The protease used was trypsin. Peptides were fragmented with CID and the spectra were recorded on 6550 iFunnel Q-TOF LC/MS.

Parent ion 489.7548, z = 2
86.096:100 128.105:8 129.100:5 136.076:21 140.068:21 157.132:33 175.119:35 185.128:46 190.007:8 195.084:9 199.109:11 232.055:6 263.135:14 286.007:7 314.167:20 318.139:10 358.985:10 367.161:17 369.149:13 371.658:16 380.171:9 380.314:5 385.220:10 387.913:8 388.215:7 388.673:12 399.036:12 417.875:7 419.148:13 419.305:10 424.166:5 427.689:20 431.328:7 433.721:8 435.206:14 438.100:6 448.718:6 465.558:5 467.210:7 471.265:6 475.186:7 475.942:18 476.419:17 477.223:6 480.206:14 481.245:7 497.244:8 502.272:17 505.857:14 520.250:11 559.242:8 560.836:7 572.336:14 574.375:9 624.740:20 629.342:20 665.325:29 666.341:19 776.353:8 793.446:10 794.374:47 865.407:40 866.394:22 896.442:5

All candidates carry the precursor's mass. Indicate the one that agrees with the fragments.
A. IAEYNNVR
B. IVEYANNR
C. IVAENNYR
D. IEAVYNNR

Best fit: A
The matched b and y ions number 7 for A, 2 for B, 2 for C and 4 for D.

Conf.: 99%
Annotation: [(86.096, "imm(L/I)"), (136.076, "imm(Y)"), (157.132, "a2"), (175.119, "y1"), (185.128, "b2"), (314.167, "b3"), (477.223, "b4"), (481.245, "precursor-NH3 2+"), (502.272, "y4"), (665.325, "y5"), (776.353, "y6-H2O"), (794.374, "y6"), (865.407, "y7")]